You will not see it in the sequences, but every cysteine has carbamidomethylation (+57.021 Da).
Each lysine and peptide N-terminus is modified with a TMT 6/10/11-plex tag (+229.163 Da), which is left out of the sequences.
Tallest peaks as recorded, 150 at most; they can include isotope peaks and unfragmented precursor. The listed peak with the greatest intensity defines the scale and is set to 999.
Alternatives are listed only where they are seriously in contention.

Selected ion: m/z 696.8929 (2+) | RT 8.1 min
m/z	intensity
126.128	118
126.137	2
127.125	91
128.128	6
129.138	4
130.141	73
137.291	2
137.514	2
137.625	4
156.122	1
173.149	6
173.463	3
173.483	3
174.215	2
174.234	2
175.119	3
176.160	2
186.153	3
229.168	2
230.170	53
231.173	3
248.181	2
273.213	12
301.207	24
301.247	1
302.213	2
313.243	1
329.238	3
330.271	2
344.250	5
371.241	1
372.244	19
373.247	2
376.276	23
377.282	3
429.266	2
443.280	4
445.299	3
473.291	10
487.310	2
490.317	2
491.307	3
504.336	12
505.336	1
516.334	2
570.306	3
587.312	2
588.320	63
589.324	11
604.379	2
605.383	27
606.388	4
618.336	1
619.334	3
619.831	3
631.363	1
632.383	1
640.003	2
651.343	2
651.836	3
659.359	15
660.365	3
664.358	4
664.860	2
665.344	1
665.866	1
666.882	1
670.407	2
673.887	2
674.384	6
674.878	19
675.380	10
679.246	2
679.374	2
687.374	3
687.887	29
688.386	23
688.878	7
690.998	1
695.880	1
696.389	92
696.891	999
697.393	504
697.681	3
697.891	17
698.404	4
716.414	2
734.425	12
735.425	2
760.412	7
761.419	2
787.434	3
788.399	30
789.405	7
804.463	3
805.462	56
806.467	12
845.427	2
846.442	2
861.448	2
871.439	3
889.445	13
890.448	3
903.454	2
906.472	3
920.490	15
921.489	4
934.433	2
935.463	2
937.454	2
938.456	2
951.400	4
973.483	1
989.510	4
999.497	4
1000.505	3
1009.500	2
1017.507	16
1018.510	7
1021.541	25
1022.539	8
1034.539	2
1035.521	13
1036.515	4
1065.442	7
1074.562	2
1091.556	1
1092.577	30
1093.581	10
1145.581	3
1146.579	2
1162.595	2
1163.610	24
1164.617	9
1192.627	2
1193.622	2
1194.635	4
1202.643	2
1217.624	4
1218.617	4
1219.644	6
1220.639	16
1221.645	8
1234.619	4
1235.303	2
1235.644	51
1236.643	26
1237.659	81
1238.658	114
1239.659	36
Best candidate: AATDAETQK
Certainty: 0.99
Modified residues: only the fixed ones
Mass error: +3.6 ppm
Bond coverage: 8 of 8
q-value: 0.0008
Protein match: PPM-type phosphatase domain-containing protein (CHLRE_01g030200v5, A8HQG8)
Residues: 38-46
Matched peaks: 126.13 tag reporter; 126.14 tag reporter; 127.13 tag reporter; 128.13 tag reporter; 129.14 tag reporter; 130.14 tag reporter; 230.17 cleaved tag; 231.17 cleaved tag+i; 273.21 a1; 301.21 b1; 302.21 b1+i; 344.25 a2; 372.24 b2; 373.25 b2+i; 376.28 y1; 377.28 y1+i; 445.30 a3; 473.29 b3; 487.31 y2-NH3; 504.34 y2; 505.34 y2+i; 570.31 b4-H2O; 588.32 b4; 589.32 b4+i; 605.38 y3; 606.39 y3+i; 631.36 a5; 659.36 b5; 660.37 b5+i; 687.89 precursor-H2O²⁺; 688.39 precursor-H2O²⁺+i; 696.89 precursor²⁺; 697.39 precursor²⁺+i; 697.89 precursor²⁺+2i; 716.41 y4-H2O; 734.43 y4; 735.43 y4+i; 788.40 b6; 789.41 b6+i; 805.46 y5; 806.47 y5+i; 861.45 a7; 871.44 b7-H2O; 889.45 b7; 890.45 b7+i; 920.49 y6; 921.49 y6+i; 989.51 a8; 999.50 b8-H2O; 1000.51 b8-H2O+i; 1017.51 b8; 1018.51 b8+i; 1021.54 y7; 1022.54 y7+i; 1074.56 y8-H2O; 1092.58 y8; 1093.58 y8+i

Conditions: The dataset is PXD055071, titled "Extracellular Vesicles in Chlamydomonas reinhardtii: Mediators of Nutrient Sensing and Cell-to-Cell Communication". The biological source of the sample is Chlamydomonas reinhardtii. The sample: material: extracellular vesicles from culture medium. Digestion protease: trypsin. Fragmentation: HCD; instrument: Orbitrap Fusion.